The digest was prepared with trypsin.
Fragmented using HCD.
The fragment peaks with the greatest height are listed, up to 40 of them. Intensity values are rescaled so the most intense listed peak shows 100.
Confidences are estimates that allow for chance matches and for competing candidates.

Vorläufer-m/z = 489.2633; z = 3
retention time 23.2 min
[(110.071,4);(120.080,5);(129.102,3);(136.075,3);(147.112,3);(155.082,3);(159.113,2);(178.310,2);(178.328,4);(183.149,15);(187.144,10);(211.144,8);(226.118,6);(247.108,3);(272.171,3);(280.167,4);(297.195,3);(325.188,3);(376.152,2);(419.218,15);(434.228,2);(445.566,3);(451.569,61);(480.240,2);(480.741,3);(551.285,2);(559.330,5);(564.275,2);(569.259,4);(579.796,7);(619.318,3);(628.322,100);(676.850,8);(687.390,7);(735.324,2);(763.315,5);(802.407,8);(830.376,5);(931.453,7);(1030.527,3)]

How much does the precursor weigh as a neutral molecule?
1464.768 Da = 3 × (m/z − 1.00728).

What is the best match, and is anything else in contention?
LPPGAVEDGAAGQRK
Reliability: high
Alternatives: none in contention

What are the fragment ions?
129.102 (y1-H2O), 147.112 (y1), 155.082 (internal PG), 183.149 (a2), 211.144 (b2), 226.118 (internal PGA), 280.167 (y5²⁺), 325.188 (internal PGAV), 419.218 (y13³⁺), 451.569 (y14³⁺), 551.285 (y11²⁺), 559.330 (y5), 569.259 (internal PGAVED), 579.796 (y12²⁺), 619.318 (y13-H2O²⁺), 628.322 (y13²⁺), 676.850 (y14²⁺), 687.390 (y7), 802.407 (y8), 931.453 (y9), 1030.527 (y10)